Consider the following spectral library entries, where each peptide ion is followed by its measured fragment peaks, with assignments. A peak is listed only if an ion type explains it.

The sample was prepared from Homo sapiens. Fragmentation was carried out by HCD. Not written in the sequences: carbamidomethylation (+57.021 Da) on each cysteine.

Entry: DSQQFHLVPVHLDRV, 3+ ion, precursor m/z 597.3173
101.071;333[imm(Q)]  110.072;645[imm(H)]  120.081;181[imm(F)]  169.134;146[int(VP-CO)]  175.072;272[a2]
185.056;73[b2-H2O]  197.129;69[int(VP)]  203.066;137[b2]  223.156;70[int(HL-CO)]  251.150;174[int(HL)]
274.188;168[y2]  285.135;144[int(FH)]  313.115;111[b3-H2O]  320.182;553[y5++]  331.125;83[b3]
350.218;92[int(HLV)]  389.215;130[y3]  398.219;149[int(FHL)]  418.243;416[y7++]  459.184;72[b4]
467.777;60[y8++]  497.287;67[int(FHLV)]  502.299;462[y4]  592.850;177[y10++]  639.358;599[y5]
666.383;82[y11++]  666.884;88[y11++ isotope]  715.320;60[a6]  721.407;56[y6-NH3]  721.906;88[y12-NH3++]
738.428;157[y6]  743.310;173[b6]  785.931;86[y13-NH3++]  835.480;999[y7]  856.396;289[b7]
934.547;216[y8]  955.464;323[b8]  1047.634;156[y9]  1151.585;75[b10]
Estimated probability: 99%

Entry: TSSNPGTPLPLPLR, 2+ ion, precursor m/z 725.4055
155.082;13[int(PG)]  161.092;80[a2]  171.076;31[b2-H2O]  175.119;87[y1]  183.149;24[int(PL-CO)]
184.071;15[int(SN-H2O)]  189.087;201[b2]  202.082;58[int(SN)]  211.144;14[int(PL)]  238.119;38[int(PGT-H2O)]
256.129;81[int(PGT)]  258.109;39[b3-H2O]  370.173;14[int(NPGT)]  372.152;163[b4-H2O]  385.256;347[y3]
390.162;156[b4]  466.268;28[int(PGTPL)]  470.187;53[b5-NH3]  487.214;14[b5]  498.339;28[y4]
521.826;21[y10-H2O++]  526.227;28[b6-H2O]  527.212;85[b6-NH3]  530.831;41[y10++]  544.235;14[b6]
595.393;414[y5]  627.274;106[b7-H2O]  628.259;151[b7-NH3]  645.284;148[b7]  708.479;40[y6]
716.408;30[p-H2O++]  805.529;999[y7]  837.412;35[b9-H2O]  855.423;24[b9]  906.577;76[y8]
963.598;99[y9]  1042.641;50[y10-H2O]  1047.541;29[b11-H2O]  1060.652;516[y10]  1065.565;22[b11]
1261.725;24[y12]
Estimated probability: 99%

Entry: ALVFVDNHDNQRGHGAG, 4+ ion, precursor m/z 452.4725
110.072;181[imm(H)]  120.081;999[imm(F)]  129.066;49[y2-H2O]  157.134;939[a2]  185.129;312[b2]
219.150;698[int(VF-CO)]  247.145;219[int(VF)]  367.137;55[int(DNH)]  426.518;50[y12+++]  456.209;39[y9++]
459.540;52[y13+++]  459.874;68[y13+++ isotope]  482.164;39[int(DNHD)]  508.564;91[y14+++]  515.731;37[y10-H2O++]
524.737;235[y10++]  554.279;52[y6]  581.759;280[y11++]  630.267;90[y12-H2O++]  630.761;162[y12-NH3++]
639.272;493[y12++]  679.802;92[y13-H2O++]  680.294;158[y13-NH3++]  682.338;38[y7]  688.807;570[y13++]
753.336;55[y14-H2O++]  753.833;126[y14-NH3++]  762.341;333[y14++]  796.382;196[y8]  894.383;36[y9-NH3]
911.409;308[y9]  1048.462;58[y10]  1277.537;41[y12]
Estimated probability: 99%